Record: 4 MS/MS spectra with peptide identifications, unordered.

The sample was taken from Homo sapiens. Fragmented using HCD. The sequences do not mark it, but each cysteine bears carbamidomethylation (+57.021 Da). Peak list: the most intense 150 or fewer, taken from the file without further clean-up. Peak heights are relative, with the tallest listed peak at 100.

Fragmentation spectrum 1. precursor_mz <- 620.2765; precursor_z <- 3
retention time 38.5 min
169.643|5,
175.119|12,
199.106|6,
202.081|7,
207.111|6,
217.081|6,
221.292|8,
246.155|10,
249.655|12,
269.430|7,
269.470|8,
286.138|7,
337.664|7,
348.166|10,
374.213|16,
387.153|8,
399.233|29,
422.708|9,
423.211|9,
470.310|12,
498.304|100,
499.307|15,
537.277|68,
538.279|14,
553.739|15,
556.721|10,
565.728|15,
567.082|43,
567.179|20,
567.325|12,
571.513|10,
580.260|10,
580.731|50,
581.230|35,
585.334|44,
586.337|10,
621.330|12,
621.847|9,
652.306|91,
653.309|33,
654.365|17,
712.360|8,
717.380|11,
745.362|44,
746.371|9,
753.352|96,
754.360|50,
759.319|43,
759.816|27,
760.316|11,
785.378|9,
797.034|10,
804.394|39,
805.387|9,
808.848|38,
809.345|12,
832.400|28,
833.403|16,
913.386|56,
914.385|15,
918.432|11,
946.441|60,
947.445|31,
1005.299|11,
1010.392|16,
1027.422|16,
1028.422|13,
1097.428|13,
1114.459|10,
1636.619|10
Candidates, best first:
* RELVSCSNCTDYQAR (very high)
PTMs: only the fixed ones
Theoretical neutral mass: 1857.8098 Da
Matched intensity: 63%
Bonds covered: 12 of 14
Protein: Serine--tRNA ligase, cytoplasmic (SARS1, P49591)
Residues whose order the peaks leave open: R1-L3
Peak labels: y1 at 175.119, internal SN at 202.081, internal TD at 217.081, y2 at 246.155, b4++ at 249.655, y3 at 374.213, b3 at 399.233, a4 at 470.310, b4 at 498.304, b4 M+1 at 499.307, y4 at 537.277, y4 M+1 at 538.279, b9++ at 553.739, b5-H2O at 567.325, b5 at 585.334, b5 M+1 at 586.337, y5 at 652.306, y5 M+1 at 653.309, b6 at 745.362, b6 M+1 at 746.371, y6 at 753.352, y6 M+1 at 754.360, b7 at 832.400, b7 M+1 at 833.403, y7 at 913.386, y7 M+1 at 914.385, b8 at 946.441, b8 M+1 at 947.445, y8-NH3 at 1010.392, y8 at 1027.422, y8 M+1 at 1028.422, y9-NH3 at 1097.428, y9 at 1114.459

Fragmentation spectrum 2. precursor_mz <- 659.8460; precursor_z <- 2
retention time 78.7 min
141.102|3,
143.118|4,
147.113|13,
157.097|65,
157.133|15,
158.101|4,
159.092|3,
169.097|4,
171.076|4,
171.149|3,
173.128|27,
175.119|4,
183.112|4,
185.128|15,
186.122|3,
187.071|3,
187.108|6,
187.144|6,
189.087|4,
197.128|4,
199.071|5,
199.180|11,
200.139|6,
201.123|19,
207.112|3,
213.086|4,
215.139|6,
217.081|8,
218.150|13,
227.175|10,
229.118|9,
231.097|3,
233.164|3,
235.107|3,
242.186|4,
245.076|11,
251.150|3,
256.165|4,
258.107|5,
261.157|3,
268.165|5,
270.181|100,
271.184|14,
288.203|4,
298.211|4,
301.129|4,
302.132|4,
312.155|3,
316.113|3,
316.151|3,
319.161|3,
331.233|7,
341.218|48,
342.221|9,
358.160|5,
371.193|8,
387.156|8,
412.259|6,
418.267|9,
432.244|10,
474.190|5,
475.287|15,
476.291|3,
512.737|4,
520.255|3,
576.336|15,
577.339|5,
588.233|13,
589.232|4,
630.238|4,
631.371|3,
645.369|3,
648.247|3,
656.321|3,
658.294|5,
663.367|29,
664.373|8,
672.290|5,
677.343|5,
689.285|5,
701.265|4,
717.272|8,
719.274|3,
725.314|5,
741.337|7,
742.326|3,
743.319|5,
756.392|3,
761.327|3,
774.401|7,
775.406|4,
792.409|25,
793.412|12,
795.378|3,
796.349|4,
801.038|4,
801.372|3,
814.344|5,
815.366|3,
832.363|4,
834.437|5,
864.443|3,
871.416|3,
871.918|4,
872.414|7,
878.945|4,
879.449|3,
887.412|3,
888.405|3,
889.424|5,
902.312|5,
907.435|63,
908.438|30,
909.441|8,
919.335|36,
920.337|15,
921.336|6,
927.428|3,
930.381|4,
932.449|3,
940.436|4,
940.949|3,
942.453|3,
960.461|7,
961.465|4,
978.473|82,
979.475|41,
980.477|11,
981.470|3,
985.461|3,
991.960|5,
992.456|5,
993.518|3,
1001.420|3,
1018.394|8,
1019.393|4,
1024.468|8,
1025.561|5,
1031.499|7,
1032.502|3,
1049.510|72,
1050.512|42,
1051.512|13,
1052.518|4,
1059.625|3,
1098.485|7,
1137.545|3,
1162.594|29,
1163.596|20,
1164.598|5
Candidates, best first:
* [Carbamyl]-ILAADESTGSIAK (very high)
PTMs: carbamylation on the N-terminus
Theoretical neutral mass: 1317.6776 Da
Matched intensity: 67%
Bonds covered: 12 of 12
Protein: Fructose-bisphosphate aldolase A (ALDOA, P04075)
Residues whose order the peaks leave open: none
Peak labels: y1 at 147.113, b1 at 157.097, internal LA-CO at 157.133, b1 M+1 at 158.101, internal ST-H2O at 171.076, internal LA at 185.128, internal AD at 187.071, internal ST at 189.087, internal ES-H2O at 199.071, y2-H2O at 200.139, y2-NH3 at 201.123, internal ES at 217.081, y2 at 218.150, a2 at 242.186, internal DE at 245.076, internal LAA at 256.165, internal AAD at 258.107, b2 at 270.181, b2 M+1 at 271.184, internal ADE at 316.113, y3 at 331.233, b3 at 341.218, b3 M+1 at 342.221, internal LAAD at 371.193, b4 at 412.259, y4 at 418.267, y5 at 475.287, y5 M+1 at 476.291, y6 at 576.336, y6 M+1 at 577.339, b6 at 656.321, y7 at 663.367, y7 M+1 at 664.373, y8-H2O at 774.401, y8-H2O M+1 at 775.406, y8 at 792.409, y8 M+1 at 793.412, y9-H2O at 889.424, y9 at 907.435, y9 M+1 at 908.438, y9 M+2 at 909.441, y10-H2O at 960.461, y10-H2O M+1 at 961.465, y10 at 978.473, y10 M+1 at 979.475, y10 M+2 at 980.477, y11-H2O at 1031.499, y11-H2O M+1 at 1032.502, y11 at 1049.510, y11 M+1 at 1050.512, y11 M+2 at 1051.512, y11 M+3 at 1052.518, y12 at 1162.594, y12 M+1 at 1163.596, y12 M+2 at 1164.598

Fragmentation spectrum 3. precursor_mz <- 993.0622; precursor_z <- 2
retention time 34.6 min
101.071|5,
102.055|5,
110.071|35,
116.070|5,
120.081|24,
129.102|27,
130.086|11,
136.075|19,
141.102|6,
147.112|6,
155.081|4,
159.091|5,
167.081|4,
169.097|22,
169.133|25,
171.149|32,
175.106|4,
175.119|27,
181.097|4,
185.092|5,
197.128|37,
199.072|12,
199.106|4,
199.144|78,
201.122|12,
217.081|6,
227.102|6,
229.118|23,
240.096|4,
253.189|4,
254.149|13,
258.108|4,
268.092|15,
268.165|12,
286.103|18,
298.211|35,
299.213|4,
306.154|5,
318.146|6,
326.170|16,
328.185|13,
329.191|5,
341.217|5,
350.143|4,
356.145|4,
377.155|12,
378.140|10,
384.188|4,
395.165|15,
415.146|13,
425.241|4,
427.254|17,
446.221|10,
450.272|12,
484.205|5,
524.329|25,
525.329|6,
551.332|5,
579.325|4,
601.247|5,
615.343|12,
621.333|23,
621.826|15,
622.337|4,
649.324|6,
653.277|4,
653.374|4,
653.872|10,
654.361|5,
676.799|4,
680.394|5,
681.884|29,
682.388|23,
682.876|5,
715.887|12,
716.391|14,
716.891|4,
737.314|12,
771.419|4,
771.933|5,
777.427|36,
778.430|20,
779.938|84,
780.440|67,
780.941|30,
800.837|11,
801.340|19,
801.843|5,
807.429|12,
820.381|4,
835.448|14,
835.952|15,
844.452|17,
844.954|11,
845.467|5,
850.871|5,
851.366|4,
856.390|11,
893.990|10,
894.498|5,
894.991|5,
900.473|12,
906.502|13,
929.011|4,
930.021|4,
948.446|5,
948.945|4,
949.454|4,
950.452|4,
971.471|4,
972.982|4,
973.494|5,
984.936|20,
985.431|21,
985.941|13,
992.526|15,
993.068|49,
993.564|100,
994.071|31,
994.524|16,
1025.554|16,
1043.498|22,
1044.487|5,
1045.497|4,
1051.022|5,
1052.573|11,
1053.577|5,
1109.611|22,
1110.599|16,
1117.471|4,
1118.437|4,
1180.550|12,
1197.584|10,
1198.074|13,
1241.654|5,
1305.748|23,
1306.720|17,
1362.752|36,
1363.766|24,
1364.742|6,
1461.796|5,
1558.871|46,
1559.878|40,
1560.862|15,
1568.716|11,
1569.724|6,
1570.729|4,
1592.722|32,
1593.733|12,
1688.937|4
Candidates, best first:
* VVVEPVGPVGFKPETFRK (very high)
PTMs: none
Theoretical neutral mass: 1984.1146 Da
Matched intensity: 51%
Bonds covered: 12 of 17
Protein: Large ribosomal subunit protein mL37 (MRPL37, Q9BZE1)
Residues whose order the peaks leave open: P8-V9, F11-K12, T15-R17
Peak labels: Imm-E at 102.055, Imm-F at 120.081, y1-H2O at 129.102, y1-NH3 at 130.086, y1 at 147.112, a2 at 171.149, b2 at 199.144, internal PVG at 254.149, b3 at 298.211, b3 M+1 at 299.213, internal VEP at 326.170, internal VVE at 328.185, internal VVE M+1 at 329.191, internal VVEP at 425.241, b4 at 427.254, internal PVGPV at 450.272, y4 at 551.332, b13++ at 653.374, b7 at 680.394, y12++ at 681.884, y12++ M+1 at 682.388, y14-NH3++ at 771.419, y6 at 777.427, y6 M+1 at 778.430, y14++ at 779.938, y14++ M+1 at 780.440, y14++ M+2 at 780.941, y15-H2O++ at 835.448, y15-H2O++ M+1 at 835.952, y15++ at 844.452, y15++ M+1 at 844.954, y16++ at 893.990, y16++ M+1 at 894.498, prec++ at 993.068, prec++ M+1 at 993.564, prec++ M+2 at 994.071, y8 at 1052.573, y8 M+1 at 1053.577, y9 at 1109.611, b13 at 1305.748, y12 at 1362.752, y12 M+1 at 1363.766, y13 at 1461.796, y14 at 1558.871, y14 M+1 at 1559.878

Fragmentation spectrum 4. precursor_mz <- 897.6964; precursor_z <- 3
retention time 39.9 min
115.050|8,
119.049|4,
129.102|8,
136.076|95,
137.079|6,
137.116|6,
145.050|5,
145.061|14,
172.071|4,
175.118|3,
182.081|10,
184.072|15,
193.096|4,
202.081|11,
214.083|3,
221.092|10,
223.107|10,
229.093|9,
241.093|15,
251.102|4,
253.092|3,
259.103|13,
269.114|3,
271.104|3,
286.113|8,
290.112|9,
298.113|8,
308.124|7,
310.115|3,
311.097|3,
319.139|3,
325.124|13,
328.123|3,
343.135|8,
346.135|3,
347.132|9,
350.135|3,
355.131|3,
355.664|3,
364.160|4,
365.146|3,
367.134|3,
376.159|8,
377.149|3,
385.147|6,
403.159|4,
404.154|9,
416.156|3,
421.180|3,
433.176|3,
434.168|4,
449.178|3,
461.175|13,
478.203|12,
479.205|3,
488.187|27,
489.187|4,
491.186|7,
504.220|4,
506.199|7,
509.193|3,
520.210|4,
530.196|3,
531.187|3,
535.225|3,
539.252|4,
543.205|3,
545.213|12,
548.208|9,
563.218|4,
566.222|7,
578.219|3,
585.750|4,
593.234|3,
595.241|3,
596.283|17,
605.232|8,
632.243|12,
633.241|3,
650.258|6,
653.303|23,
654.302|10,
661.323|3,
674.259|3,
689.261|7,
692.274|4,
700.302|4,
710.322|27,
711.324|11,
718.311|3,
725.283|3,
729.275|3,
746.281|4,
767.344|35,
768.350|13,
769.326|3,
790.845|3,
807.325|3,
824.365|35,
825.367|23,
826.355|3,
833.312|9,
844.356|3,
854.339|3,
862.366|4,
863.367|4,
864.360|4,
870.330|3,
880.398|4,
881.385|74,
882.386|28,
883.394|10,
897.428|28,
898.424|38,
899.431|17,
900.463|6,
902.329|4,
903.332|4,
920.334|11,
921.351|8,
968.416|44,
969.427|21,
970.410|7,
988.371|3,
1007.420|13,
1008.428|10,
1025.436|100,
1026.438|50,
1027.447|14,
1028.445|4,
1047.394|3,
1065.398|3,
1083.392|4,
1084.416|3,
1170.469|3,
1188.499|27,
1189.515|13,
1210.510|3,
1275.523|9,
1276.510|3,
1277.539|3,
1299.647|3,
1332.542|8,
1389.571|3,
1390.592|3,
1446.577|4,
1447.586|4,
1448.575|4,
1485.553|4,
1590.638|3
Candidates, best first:
* GGGGGGYGSGGSSYGSGGGSYGSGGGGGGGRGSY (very high)
PTMs: none
Theoretical neutral mass: 2690.0614 Da
Matched intensity: 69%
Bonds covered: 25 of 33
Protein: Keratin, type II cytoskeletal 1 (KRT1, P04264)
Residues whose order the peaks leave open: G10-Y14, G15-S16, G30-G32
Peak labels: b2 at 115.050, Imm-Y at 136.076, Imm-Y M+1 at 137.079, internal GS at 145.061, b3 at 172.071, y1 at 182.081, internal GSG-H2O at 184.072, internal GY-CO at 193.096, internal GSG at 202.081, internal GY at 221.092, b4 at 229.093, y2-H2O at 251.102, internal GSGG at 259.103, y2 at 269.114, b5 at 286.113, y3-H2O at 308.124, b6-H2O at 325.124, b6 at 343.135, y8++ at 355.664, internal GYGS at 365.146, a7 at 478.203, a7 M+1 at 479.205, b7-H2O at 488.187, b7-H2O M+1 at 489.187, y13-H2O++ at 504.220, b7 at 506.199, a8 at 535.225, y5 at 539.252, b8-H2O at 545.213, b8 at 563.218, y14-H2O++ at 585.750, y6 at 596.283, b9-H2O at 632.243, b9 at 650.258, y7 at 653.303, y7 M+1 at 654.302, b10-H2O at 689.261, y8 at 710.322, y8 M+1 at 711.324, b11-H2O at 746.281, y9 at 767.344, y9 M+1 at 768.350, y10-NH3 at 807.325, y10 at 824.365, y10 M+1 at 825.367, b12-H2O at 833.312, y11-NH3 at 864.360, y11 at 881.385, y11 M+1 at 882.386, y11 M+2 at 883.394, b13-H2O at 920.334, y12 at 968.416, y12 M+1 at 969.427, y13-H2O at 1007.420, y13-H2O M+1 at 1008.428, y13 at 1025.436, y13 M+1 at 1026.438, y13 M+2 at 1027.447, y13 M+3 at 1028.445, y14 at 1188.499, y15 at 1275.523, y16 at 1332.542, y17 at 1389.571, y18 at 1446.577, y18 M+1 at 1447.586, b20-H2O at 1485.553, y20 at 1590.638